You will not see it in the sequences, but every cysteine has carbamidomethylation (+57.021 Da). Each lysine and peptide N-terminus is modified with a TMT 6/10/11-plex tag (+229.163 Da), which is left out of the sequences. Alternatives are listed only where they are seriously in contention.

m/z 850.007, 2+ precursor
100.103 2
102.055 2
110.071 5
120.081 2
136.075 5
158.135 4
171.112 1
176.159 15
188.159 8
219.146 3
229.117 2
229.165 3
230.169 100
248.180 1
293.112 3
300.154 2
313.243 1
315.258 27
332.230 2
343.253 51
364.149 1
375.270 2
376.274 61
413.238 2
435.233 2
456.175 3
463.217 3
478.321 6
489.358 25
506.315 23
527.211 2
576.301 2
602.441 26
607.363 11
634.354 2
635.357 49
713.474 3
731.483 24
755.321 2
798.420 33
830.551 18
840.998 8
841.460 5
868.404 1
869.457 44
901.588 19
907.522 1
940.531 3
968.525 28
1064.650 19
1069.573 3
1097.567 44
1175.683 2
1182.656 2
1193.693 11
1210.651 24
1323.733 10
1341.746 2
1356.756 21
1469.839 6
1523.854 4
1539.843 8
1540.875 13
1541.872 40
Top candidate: LYEYAVELIK
Estimated confidence: near certain
Could also be: nothing close
Molecular formula: C76[13C]8H133N13[15N]2O21
Calculated mass: 1698.0010 Da
Intensity explained: 85%
Bonds covered: 9 of 9
From protein: Probable glutamine--tRNA ligase (NEMVEDRAFT_v1g167786, A7S8N2)
Position in protein: 342-351
Assignments:
100.103 2 n/a
102.055 2 imm. E
110.071 5 n/a
120.081 2 n/a
136.075 5 imm. Y
158.135 4 n/a
171.112 1 int AV
176.159 15 n/a
188.159 8 n/a
219.146 3 n/a
229.117 2 int VE
229.165 3 n/a
230.169 100 intact tag
248.180 1 n/a
293.112 3 int YE
300.154 2 int AVE
313.243 1 n/a
315.258 27 a1
332.230 2 n/a
343.253 51 b1
364.149 1 int EYA
375.270 2 n/a
376.274 61 y1
413.238 2 int AVEL
435.233 2 n/a
456.175 3 int YEY
463.217 3 int EYAV
478.321 6 a2
489.358 25 y2
506.315 23 b2
527.211 2 int YEYA
576.301 2 n/a
602.441 26 y3
607.363 11 a3
634.354 2 n/a
635.357 49 b3
713.474 3 y4-18
731.483 24 y4
755.321 2 n/a
798.420 33 b4
830.551 18 y5
840.998 8 precursor-18^2
841.460 5 a5
868.404 1 n/a
869.457 44 b5
901.588 19 y6
907.522 1 n/a
940.531 3 a6
968.525 28 b6
1064.650 19 y7
1069.573 3 a7
1097.567 44 b7
1175.683 2 y8-18
1182.656 2 a8
1193.693 11 y8
1210.651 24 b8
1323.733 10 b9
1341.746 2 n/a
1356.756 21 y9
1469.839 6 n/a
1523.854 4 n/a
1539.843 8 n/a
1540.875 13 n/a
1541.872 40 n/a

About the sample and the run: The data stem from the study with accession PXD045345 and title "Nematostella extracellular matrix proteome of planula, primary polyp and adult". The biological material was derived from Nematostella vectensis. Conditions of this sample: material: decellularized mesoglea (extracellular matrix). Proteolysis was carried out with trypsin. Mass spectrometer: Q Exactive.